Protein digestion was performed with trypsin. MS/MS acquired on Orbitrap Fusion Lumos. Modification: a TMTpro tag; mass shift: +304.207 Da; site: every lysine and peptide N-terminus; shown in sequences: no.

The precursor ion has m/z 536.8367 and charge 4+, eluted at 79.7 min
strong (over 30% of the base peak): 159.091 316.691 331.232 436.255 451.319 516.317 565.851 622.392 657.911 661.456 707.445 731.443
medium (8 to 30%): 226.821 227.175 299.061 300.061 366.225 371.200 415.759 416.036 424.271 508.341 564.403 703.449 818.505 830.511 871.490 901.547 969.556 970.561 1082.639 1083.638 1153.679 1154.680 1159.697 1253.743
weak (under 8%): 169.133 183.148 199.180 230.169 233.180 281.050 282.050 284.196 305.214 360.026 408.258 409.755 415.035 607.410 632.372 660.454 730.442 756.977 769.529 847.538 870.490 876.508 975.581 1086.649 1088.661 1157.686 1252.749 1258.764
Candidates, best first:
1. MVPVVALVGRPNVGK | 99%
Modified residues: only the fixed ones | Chemical formula: C85[13C]14H172N22[15N]4O23S | Calculated monoisotopic mass: 2143.3160 Da | Share of listed intensity explained: 50% | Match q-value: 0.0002
Identified fragments: 284.20 (VAL internal), 305.21 (tag ion), 408.26 (a1), 409.76 (y5^2+), 436.26 (b1), 451.32 (y1), 508.34 (y2), 516.32 (y7^2+), 565.85 (y8^2+), 607.41 (y3), 622.39 (y9^2+), 632.37 (b3), 657.91 (y10^2+), 703.45 (a4), 707.45 (y11^2+), 731.44 (b4), 756.98 (y12^2+), 818.51 (y5), 830.51 (b5), 901.55 (b6)